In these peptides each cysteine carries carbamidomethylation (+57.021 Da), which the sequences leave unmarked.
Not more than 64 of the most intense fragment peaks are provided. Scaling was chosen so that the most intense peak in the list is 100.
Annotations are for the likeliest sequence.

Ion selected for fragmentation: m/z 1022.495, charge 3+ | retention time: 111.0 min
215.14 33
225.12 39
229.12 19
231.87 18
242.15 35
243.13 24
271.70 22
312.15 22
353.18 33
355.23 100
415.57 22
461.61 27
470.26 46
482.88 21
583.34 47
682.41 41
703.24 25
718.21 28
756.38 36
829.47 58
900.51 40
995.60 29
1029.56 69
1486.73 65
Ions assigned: 355.23 -> y3; 470.26 -> y4; 583.34 -> y5; 682.41 -> y6; 829.47 -> y7; 900.51 -> y8; 1029.56 -> y9; 1486.73 -> y14; 243.13 -> b2; 225.12 -> b2-H2O; 312.15 -> b3-H2O; 215.14 -> a2; 229.12 -> internal VE; 242.15 -> internal LQ
Leading candidate: EISFDTM[Oxidation]QQELQIGADDVEAFVIDAVR[Label:13C(6)15N(4)] (prob. 90%)
Mods: oxidation on M7 and a heavy SILAC label on R27; Chemical formula: C126[13C]6H207N29[15N]4O48S; Bonds covered: 9 of 26; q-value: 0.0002; Taxon: Homo sapiens; Residues the ladder does not order: E1-I2, S3-I13, G14-V18, A25-R27

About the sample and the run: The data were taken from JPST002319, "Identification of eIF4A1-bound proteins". The sample material stems from Homo sapiens. Conditions of this sample: strain: HEK293; material: cells; extract: streptavidin pulldown; silac mix: light naive cells vs heavy SBP-tagged eIF4A1-expressing cells. Enzyme used for proteolysis: trypsin. Tandem mass spectra were obtained on Q Exactive.